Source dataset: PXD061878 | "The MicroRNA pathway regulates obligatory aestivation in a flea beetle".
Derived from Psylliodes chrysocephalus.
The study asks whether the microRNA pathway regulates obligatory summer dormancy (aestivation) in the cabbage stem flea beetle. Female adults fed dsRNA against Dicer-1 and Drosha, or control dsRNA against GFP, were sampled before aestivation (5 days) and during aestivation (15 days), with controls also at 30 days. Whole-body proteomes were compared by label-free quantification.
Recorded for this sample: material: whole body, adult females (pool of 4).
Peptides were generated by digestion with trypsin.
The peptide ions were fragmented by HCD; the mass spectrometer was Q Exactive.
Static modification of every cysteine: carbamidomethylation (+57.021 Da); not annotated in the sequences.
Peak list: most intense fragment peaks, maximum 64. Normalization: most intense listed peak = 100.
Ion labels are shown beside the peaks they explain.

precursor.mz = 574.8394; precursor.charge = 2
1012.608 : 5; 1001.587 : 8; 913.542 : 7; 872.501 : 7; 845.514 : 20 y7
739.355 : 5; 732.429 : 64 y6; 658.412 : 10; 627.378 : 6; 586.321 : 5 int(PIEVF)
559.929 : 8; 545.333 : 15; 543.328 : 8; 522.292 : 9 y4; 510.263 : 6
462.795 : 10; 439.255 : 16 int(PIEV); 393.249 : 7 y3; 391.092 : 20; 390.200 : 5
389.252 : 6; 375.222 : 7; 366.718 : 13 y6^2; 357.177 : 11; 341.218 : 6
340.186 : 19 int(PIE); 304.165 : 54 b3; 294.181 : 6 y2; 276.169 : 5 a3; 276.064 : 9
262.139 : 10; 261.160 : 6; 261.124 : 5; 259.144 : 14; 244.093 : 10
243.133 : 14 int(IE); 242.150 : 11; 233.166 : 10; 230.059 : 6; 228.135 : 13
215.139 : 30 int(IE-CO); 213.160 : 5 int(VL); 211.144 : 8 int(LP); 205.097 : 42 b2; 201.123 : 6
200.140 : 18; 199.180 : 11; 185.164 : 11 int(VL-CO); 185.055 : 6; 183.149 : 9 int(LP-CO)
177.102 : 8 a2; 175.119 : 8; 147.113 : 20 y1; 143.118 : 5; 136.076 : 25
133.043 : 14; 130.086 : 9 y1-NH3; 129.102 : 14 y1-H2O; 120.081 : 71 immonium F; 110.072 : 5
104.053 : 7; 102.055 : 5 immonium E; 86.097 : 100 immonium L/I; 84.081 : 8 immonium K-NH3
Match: FGVLPIEVFK - 0.99
Formula: C58H89N11O13; Theoretical neutral mass: 1147.6641 Da; From protein: CBP80/20-dependent translation initiation factor (PSYICH_LOCUS2443, A0A9P0CFZ5); Protein positions: 255-264; Precursor neutral mass: 1147.664 Da; Residues whose order the peaks leave open: F1-G2, P5-I6